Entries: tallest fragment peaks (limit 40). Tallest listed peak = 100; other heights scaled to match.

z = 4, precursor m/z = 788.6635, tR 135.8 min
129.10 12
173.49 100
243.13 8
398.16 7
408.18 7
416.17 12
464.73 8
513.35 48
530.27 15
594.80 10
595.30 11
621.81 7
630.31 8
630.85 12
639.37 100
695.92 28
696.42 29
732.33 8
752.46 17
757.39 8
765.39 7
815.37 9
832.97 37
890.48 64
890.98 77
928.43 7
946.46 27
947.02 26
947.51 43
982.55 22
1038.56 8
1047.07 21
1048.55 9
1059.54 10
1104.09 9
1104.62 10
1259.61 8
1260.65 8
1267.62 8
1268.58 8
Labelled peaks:
513.35,y4
639.37,y11++
695.92,y12++ +L
752.46,y13++ +I
832.97,y14++ +C[+58.0055]
890.48,y15++ +D
947.02,y16++ +L
982.55,y17++ +A
1047.07,y18++ +E
416.17,b4
732.33,b8
946.46,b10 +TL
1059.54,b11 +L
530.27,b11++
594.80,b12++ +E
1259.61,b13 +A
630.31,b13++
630.85,y11-NH3++
1038.56,y18-NH3++
815.37,b9-H2O
408.18,b9-H2O++
928.43,b10-H2O
464.73,b10-H2O++
621.81,b13-NH3++
243.13,internal-LE
595.30,b12++ iso1
696.42,y12++ iso1
890.98,y15++ iso1
Peptide candidates: {"KDGN[+0.9840]ASGTTLLEALDC[+58.0055]ILPPTRPTDKPLR": "80%", "something unlisted": "20%"}
Observed mass: 3150.625 Da

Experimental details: The specimen is from Homo sapiens. Doxycycline-induced BirA-Rho GTPase, 50 uM biotin 16 h, RIPA lysis, streptavidin pulldown, gel stacking band, trypsin digestion, nanoLC 3 h gradient, Orbitrap Fusion HCD, Mascot search. Sample conditions: material: immortalized podocytes, streptavidin pulldown; treatment: BioID bait Rac1; genotype: wild type. The proteins had been digested by trypsin. Instrument used: Orbitrap Fusion.